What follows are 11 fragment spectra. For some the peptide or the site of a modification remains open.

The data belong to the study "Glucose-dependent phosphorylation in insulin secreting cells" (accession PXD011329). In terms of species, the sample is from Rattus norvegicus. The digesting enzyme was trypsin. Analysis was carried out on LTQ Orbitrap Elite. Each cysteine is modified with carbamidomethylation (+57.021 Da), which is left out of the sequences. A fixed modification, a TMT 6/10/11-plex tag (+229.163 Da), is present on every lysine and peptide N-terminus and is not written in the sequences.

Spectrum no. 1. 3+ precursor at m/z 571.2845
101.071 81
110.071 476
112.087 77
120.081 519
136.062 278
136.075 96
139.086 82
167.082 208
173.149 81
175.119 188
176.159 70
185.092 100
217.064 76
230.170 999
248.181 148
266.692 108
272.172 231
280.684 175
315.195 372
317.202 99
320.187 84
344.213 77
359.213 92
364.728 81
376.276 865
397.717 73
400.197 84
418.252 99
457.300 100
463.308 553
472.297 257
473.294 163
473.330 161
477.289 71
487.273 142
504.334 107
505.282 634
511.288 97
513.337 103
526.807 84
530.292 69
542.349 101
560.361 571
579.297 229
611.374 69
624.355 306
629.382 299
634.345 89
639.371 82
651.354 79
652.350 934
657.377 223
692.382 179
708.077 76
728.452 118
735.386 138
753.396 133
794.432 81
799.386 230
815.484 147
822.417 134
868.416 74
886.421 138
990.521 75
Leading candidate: STSFM[+15.9949]SVS[+79.9663]PSK, confident
Labelled peaks:
ion	m/z
F immonium	120.081
PS-H2O internal	167.082
PS internal	185.092
cleaved tag	230.170
y3-NH3^2+	272.172
y3^2+	280.684
y4-H3PO4^2+	315.195
b1	317.202
y5-H3PO4^2+	364.728
y1	376.276
b2	418.252
y2	463.308
a3	477.289
b3-H2O	487.273
b3	505.282
y3-H2O	542.349
y3	560.361
a4	624.355
y4-H3PO4	629.382
b4-H2O	634.345
b4	652.350
y5-H3PO4	728.452
b5-CH4SO	735.386
b5	799.386
y6-H3PO4	815.484
b6-CH4SO	822.417
b6-H2O	868.416
b6	886.421

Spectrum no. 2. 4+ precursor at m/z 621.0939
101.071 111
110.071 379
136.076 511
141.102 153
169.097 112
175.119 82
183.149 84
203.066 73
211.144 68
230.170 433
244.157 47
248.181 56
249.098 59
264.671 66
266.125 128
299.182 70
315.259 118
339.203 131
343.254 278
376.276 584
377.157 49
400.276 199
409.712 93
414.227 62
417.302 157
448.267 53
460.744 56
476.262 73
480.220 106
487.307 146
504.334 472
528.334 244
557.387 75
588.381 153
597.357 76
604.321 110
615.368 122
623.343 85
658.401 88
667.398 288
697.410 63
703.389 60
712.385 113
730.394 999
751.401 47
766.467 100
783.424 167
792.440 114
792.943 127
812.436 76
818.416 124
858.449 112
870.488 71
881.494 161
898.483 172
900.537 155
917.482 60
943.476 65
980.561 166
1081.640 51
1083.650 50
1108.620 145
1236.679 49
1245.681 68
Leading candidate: LGQSDPAPLQHQVDVYQK, confident
Labelled peaks:
ion	m/z
Q immonium	101.071
H immonium	110.071
Y immonium	136.076
PA-CO internal	141.102
PA internal	169.097
PL-CO internal	183.149
SD internal	203.066
PL internal	211.144
cleaved tag	230.170
y2-NH3^2+	244.157
QH internal	266.125
a1	315.259
PLQ internal	339.203
b1	343.254
y1	376.276
b2	400.276
PLQH internal	476.262
HQVD internal	480.220
y2-NH3	487.307
y2	504.334
b3	528.334
b4-H2O	597.357
PLQHQ internal	604.321
b4	615.368
y8^2+	623.343
y3	667.398
PLQHQV internal	703.389
b5-H2O	712.385
b5	730.394
b12^2+	751.401
y4	766.467
y11^2+	792.440
y11^2+ 13C	792.943
b14^2+	858.449
a7	870.488
y5	881.494
b7	898.483
y6	980.561
b9	1108.620
b10	1236.679
y8	1245.681

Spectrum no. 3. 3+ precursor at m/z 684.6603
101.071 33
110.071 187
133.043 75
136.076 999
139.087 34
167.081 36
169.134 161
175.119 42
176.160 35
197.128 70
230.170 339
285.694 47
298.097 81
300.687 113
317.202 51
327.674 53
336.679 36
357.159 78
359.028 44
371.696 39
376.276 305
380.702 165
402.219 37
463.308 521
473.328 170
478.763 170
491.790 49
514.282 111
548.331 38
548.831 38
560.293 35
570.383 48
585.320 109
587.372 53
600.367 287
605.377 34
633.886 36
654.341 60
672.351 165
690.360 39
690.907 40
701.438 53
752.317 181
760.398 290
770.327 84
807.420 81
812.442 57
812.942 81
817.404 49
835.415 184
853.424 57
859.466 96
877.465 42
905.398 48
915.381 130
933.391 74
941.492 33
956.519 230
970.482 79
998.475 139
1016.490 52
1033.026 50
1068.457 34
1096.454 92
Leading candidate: SQS[+79.9663]ASYYPVCHSK, probable or S[+79.9663]QSASYYPVCHSK, unlikely
Too few site-determining ions to place the modification firmly.
Labelled peaks (first sequence):
ion	m/z
Q immonium	101.071
H immonium	110.071
C(cam) immonium	133.043
Y immonium	136.076
PV-CO internal	169.134
PV internal	197.128
cleaved tag	230.170
CH internal	298.097
y3^2+	300.687
b1	317.202
PVC internal	357.159
y4-H2O^2+	371.696
y1	376.276
y4^2+	380.702
y2	463.308
y6^2+	478.763
b3-H3PO4	514.282
y7^2+	560.293
b4-H3PO4	585.320
y3	600.367
b5-H3PO4	672.351
b5-H2O	752.317
y4	760.398
b5	770.327
b6-H3PO4	835.415
y5	859.466
a6	905.398
b6-H2O	915.381
b6	933.391
y6	956.519
b7-H3PO4	998.475
a7	1068.457
b7	1096.454

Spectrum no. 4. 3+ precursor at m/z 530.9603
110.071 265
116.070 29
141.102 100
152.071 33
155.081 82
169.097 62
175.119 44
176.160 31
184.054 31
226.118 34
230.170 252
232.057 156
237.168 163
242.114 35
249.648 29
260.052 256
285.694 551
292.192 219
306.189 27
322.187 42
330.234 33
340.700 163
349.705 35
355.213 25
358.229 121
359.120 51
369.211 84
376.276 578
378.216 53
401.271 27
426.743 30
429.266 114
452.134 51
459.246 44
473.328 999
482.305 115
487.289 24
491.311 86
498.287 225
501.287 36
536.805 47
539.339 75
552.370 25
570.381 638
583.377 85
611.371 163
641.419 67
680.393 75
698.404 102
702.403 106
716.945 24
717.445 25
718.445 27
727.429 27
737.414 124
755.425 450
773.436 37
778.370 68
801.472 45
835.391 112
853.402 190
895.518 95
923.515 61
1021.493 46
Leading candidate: QAS[+79.9663]ISGPAPPK, confident
Labelled peaks:
ion	m/z
PA-CO internal	141.102
GP internal	155.081
PA internal	169.097
GPA internal	226.118
cleaved tag	230.170
y2^2+	237.168
SGP internal	242.114
y3^2+	285.694
a1	330.234
b1	358.229
y1	376.276
a2	401.271
b2	429.266
y2	473.328
b3-H3PO4	498.287
y3-H2O	552.370
y3	570.381
b4-H3PO4	611.371
y4	641.419
b5-H3PO4	698.404
b6-H3PO4	755.425
b5-H2O	778.370
b6-H2O	835.391
b6	853.402
b8-H3PO4	923.515
b8	1021.493

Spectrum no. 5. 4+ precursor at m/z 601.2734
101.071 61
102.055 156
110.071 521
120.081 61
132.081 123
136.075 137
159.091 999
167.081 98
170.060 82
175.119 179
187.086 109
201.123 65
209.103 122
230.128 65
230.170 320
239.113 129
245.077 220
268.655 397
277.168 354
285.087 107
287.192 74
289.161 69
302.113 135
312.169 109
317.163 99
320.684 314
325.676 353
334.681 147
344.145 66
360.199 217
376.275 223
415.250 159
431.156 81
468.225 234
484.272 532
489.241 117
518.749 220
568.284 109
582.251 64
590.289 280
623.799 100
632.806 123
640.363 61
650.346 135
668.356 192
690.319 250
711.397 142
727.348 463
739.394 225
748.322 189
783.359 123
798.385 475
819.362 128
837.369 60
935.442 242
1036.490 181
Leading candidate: GQS[+79.9663]PSAWDEVTHAHTEAGGR, confident
Labelled peaks:
ion	m/z
Q immonium	101.071
E immonium	102.055
H immonium	110.071
W immonium	159.091
y1	175.119
VT internal	201.123
HA internal	209.103
cleaved tag	230.170
TH internal	239.113
DE internal	245.077
b1	287.192
y3	289.161
WD internal	302.113
DEV internal	344.145
y4	360.199
b2	415.250
WDE internal	431.156
y9^2+	468.225
b3-H3PO4	484.272
y5	489.241
y10^2+	518.749
y11^2+	568.284
b3	582.251
y6	590.289
y12-H2O^2+	623.799
y12^2+	632.806
b5-H3PO4	668.356
y13^2+	690.319
y7	727.348
b6-H3PO4	739.394
b5-H2O	748.322
y14^2+	783.359
y8	798.385
b6-H2O	819.362
b6	837.369
y9	935.442
y10	1036.490

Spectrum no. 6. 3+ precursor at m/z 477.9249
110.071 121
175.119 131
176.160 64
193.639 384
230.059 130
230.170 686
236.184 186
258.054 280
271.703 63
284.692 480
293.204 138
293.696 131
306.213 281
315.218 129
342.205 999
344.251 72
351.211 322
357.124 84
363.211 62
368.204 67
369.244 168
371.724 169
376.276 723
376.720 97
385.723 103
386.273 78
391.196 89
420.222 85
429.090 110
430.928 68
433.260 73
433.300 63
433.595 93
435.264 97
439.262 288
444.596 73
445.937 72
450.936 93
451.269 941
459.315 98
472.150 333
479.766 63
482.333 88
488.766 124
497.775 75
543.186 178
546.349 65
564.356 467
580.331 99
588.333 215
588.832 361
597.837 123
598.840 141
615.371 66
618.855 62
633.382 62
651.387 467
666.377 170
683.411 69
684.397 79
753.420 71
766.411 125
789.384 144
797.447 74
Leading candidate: RLS[+79.9663]DSSTK, confident
Labelled peaks:
ion	m/z
b1^2+	193.639
cleaved tag	230.170
b3-H3PO4^2+	284.692
b4-H3PO4^2+	342.205
y1	376.276
b5-H3PO4^2+	385.723
b1	386.273
b4^2+	391.196
y2-H2O	459.315
b7-H3PO4^2+	479.766
b2-NH3	482.333
y3-H2O	546.349
y3	564.356
y4-H2O	633.382
y4	651.387
y5	766.411

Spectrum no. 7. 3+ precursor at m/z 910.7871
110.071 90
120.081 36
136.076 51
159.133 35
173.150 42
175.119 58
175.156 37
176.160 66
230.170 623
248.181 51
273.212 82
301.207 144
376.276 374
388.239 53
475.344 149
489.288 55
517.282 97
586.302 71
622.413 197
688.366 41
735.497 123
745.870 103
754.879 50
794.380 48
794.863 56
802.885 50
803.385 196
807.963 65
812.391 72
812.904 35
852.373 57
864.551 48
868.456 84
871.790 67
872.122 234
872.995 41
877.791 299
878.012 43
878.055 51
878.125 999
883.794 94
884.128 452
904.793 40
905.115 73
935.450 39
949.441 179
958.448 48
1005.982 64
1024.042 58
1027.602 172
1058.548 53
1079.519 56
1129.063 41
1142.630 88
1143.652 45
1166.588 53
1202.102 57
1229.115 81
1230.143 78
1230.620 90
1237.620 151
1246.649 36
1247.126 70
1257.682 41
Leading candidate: ASES[+79.9663]SSEEKDDYEIFVK, likely or ASESS[+79.9663]SEEKDDYEIFVK, unlikely or ASESSS[+79.9663]EEKDDYEIFVK, unlikely
Too few site-determining ions to place the modification firmly.
Labelled peaks (first sequence):
ion	m/z
F immonium	120.081
Y immonium	136.076
cleaved tag	230.170
a1	273.212
b1	301.207
y1	376.276
b2	388.239
y2	475.344
a3	489.288
b3	517.282
b4-H3PO4	586.302
y3	622.413
b9-H3PO4^2+	688.366
y4	735.497
b10-H3PO4^2+	745.870
b10^2+	794.863
b11-H3PO4^2+	803.385
y9^2+	807.963
b11^2+	852.373
precursor-H3PO4^3+	878.125
precursor-NH3^3+	905.115
b13-H3PO4^2+	949.441
b14-H3PO4^2+	1005.982
y13^2+	1024.042
y6	1027.602
y14-H3PO4^2+	1058.548
b15-H3PO4^2+	1079.519
y7	1142.630
y16-H3PO4^2+	1166.588

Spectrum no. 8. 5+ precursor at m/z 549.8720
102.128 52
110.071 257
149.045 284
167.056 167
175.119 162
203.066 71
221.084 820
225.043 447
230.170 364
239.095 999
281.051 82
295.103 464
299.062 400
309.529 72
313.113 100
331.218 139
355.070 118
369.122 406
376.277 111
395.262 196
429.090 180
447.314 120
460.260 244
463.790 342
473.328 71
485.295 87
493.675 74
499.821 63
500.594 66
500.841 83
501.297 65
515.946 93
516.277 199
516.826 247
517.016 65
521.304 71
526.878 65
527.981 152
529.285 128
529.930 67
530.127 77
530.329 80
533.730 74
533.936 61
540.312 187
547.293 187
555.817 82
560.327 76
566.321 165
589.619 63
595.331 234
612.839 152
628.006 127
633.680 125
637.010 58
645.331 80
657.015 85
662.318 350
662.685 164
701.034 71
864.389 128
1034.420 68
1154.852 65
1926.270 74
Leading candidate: TESDSDSDKNS[+79.9663]DHSGLKR, probable
Labelled peaks:
ion	m/z
H immonium	110.071
y1	175.119
cleaved tag	230.170
y6^3+	309.529
b1	331.218
y5^2+	395.262
b2	460.260
y6^2+	463.790
y7^2+	521.304
b3-H2O	529.285
b3	547.293
y8-H3PO4^2+	555.817
SDK internal	560.327
y9-H3PO4^2+	612.839
b4	662.318

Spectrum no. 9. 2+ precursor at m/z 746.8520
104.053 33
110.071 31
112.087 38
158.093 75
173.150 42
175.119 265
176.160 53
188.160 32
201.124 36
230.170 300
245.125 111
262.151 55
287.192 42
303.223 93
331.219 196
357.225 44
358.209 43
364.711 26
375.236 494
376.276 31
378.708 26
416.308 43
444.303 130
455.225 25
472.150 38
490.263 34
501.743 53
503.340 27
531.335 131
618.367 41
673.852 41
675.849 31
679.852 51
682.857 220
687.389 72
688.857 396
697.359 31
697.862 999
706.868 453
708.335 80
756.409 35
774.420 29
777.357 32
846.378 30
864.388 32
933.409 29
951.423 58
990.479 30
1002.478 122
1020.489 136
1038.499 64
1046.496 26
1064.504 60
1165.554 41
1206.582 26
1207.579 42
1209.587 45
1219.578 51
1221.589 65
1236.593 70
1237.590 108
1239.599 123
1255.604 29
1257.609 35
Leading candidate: TLSSS[+79.9663]SMDLSR, probable
Labelled peaks:
ion	m/z
M immonium	104.053
R-NH3 immonium	112.087
y1-NH3	158.093
y1	175.119
LS internal	201.124
cleaved tag	230.170
y2-NH3	245.125
y2	262.151
a1	303.223
b1	331.219
y3-H2O	357.225
y3-NH3	358.209
y3	375.236
a2	416.308
b2	444.303
y4	490.263
a3	503.340
b3	531.335
b4	618.367
b5-H3PO4	687.389
precursor-H3PO4^2+	697.862
y6	708.335
b6-H3PO4	774.420
y7-H3PO4	777.357
y8-H3PO4	864.388
y9-H3PO4	951.423
b8-H3PO4	1020.489
y10-H3PO4	1064.504

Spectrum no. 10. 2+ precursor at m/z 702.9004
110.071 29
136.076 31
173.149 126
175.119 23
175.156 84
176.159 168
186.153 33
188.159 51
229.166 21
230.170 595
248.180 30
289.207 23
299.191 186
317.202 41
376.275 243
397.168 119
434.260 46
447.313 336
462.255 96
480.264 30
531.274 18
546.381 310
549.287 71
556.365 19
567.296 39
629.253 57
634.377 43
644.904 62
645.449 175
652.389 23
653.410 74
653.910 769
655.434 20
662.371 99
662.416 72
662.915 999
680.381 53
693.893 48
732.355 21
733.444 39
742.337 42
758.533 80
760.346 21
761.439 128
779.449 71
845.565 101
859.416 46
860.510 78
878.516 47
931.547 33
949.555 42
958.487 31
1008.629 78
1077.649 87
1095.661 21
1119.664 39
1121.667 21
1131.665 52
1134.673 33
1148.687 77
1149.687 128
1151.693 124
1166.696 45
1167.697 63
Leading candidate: S[+79.9663]YSLVVAK, confident
Labelled peaks:
ion	m/z
Y immonium	136.076
cleaved tag	230.170
y1	376.275
b1	397.168
y2	447.313
b2-H3PO4	462.255
y3	546.381
b3-H3PO4	549.287
b3-H2O	629.253
y4	645.449
precursor-H3PO4^2+	653.910
b4-H3PO4	662.371
precursor-H2O^2+	693.893
a4	732.355
b4-H2O	742.337
y5	758.533
b4	760.346
b5-H3PO4	761.439
y6	845.565
b5	859.416
b6-H3PO4	860.510
b7-H3PO4	931.547
b6	958.487
y7	1008.629

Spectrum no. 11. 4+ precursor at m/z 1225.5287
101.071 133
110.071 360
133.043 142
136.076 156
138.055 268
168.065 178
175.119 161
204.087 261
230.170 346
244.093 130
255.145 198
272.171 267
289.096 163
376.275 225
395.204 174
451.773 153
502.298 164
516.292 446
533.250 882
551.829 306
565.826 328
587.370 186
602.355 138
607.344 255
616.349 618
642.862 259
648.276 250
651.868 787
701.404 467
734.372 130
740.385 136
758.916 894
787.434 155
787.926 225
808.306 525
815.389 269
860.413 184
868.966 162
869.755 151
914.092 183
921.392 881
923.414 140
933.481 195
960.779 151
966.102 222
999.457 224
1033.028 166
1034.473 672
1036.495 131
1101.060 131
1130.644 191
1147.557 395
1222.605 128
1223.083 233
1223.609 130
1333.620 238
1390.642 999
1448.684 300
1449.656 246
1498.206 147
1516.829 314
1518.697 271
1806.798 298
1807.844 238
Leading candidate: KGEEEVTAVDGYET[+79.9663]DHQDYCEVCQQGGEIILCDTCPR, possible or KGEEEVTAVDGYETDHQDY[+79.9663]CEVCQQGGEIILCDTCPR, unlikely
Too few site-determining ions to place the modification firmly.
Labelled peaks (first sequence):
ion	m/z
Q immonium	101.071
H immonium	110.071
C(cam) immonium	133.043
Y immonium	136.076
y1	175.119
cleaved tag	230.170
QD internal	244.093
y2-NH3	255.145
y2	272.171
CQ internal	289.096
b4^2+	451.773
b5^2+	516.292
y4	533.250
b6^2+	565.826
b7-H2O^2+	607.344
b7^2+	616.349
b8-H2O^2+	642.862
y5	648.276
b8^2+	651.868
b9^2+	701.404
b10^2+	758.916
y6	808.306
b12^2+	868.966
y7	921.392
b13^2+	933.481
y8	1034.473
b6	1130.644
y9	1147.557
y11	1333.620
y12	1390.642
b10	1516.829
y13	1518.697
y15	1806.798